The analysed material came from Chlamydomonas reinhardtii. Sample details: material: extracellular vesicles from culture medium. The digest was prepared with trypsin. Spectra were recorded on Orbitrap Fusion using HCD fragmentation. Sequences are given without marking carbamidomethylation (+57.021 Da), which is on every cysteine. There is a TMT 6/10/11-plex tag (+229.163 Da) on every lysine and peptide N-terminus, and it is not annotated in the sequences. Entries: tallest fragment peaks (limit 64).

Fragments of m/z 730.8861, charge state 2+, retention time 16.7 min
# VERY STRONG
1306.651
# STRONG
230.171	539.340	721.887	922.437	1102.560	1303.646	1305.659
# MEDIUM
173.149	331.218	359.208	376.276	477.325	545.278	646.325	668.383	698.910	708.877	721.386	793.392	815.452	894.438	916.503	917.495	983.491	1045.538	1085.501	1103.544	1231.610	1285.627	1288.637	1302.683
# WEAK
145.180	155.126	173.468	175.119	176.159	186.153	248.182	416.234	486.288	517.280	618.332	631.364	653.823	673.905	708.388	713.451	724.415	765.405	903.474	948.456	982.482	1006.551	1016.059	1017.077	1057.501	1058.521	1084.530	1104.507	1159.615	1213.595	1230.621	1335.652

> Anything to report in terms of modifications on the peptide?
Nope.

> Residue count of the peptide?
Peptide length = 8 residues.

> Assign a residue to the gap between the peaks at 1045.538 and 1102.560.
The spacing comes out at 57.022. That corresponds to glycine (G), residue mass 57.021.

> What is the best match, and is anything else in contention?
EGETFEYK [99%]

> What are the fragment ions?
ion	m/z
intact tag	230.171
b6	922.437
y7	1102.560
y2	539.340
prec-H2O^2	721.887
y1	376.276
b3	545.278
y5	916.503
b7	1085.501
b4	646.325
b5	793.392
y3	668.383
y4	815.452
a1	331.218
a6	894.438
y6	1045.538
a3	517.280
b2	416.234
a7	1057.501
a4	618.332